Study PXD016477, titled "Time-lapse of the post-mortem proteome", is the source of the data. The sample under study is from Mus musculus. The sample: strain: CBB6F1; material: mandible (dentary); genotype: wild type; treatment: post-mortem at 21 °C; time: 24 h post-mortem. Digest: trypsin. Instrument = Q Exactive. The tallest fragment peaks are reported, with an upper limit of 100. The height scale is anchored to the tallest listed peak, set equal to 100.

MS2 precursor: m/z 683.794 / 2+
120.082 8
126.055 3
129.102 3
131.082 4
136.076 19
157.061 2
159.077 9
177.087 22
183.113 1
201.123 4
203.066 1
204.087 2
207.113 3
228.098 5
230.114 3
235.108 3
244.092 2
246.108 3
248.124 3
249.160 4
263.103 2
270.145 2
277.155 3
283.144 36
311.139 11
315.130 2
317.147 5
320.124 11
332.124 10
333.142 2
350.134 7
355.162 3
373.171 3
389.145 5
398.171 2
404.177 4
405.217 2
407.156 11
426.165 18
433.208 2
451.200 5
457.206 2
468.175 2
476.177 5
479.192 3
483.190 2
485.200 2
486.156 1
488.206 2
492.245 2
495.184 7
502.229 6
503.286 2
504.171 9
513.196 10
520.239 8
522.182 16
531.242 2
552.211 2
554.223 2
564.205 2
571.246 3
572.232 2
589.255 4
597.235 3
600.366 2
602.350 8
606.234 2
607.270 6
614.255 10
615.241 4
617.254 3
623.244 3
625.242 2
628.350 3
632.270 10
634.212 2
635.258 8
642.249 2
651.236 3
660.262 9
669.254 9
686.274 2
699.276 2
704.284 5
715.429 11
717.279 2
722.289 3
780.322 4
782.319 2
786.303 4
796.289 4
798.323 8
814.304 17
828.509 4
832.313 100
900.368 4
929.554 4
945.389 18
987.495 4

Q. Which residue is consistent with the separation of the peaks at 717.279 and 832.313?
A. With a residue mass of 115.027, aspartate (D) matches the gap of 115.034.

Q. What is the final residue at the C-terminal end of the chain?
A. A, that is, alanine.

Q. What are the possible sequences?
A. {"YFDSFGDLSSASA": "very strong"}

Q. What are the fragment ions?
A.
177.087	y2
248.124	y3
311.139	b2
426.165	b3
513.196	b4
660.262	b5
717.279	b6
832.313	b7
945.389	b8
159.077	y2-H2O
230.114	y3-H2O
317.147	y4-H2O
404.177	y5-H2O
495.184	b4-H2O
642.249	b5-H2O
699.276	b6-H2O
814.304	b7-H2O
283.144	a2
398.171	a3
485.200	a4
632.270	a5
183.113	internal LS-H2O
201.123	internal LS
203.066	internal DS
207.113	internal SF-CO
228.098	internal SSA-H2O
235.108	internal SF
246.108	internal SSA
263.103	internal FD
320.124	internal FGD
332.124	internal FDS-H2O
333.142	internal SSAS
350.134	internal FDS
373.171	internal GDLS
407.156	internal DSFG
433.208	internal FGDL
120.082	immonium F
136.076	immonium Y

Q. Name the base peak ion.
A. The peak at m/z 832.313 is the ion b7, which here means the first 7 residues (YFDSFGD), charge 1+.

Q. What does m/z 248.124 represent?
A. Peak at m/z 248.124, assigned y3: the last 3 residues (ASA), charge 1+.

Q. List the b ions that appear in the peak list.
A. b2, b3, b4, b5, b6, b7 and b8.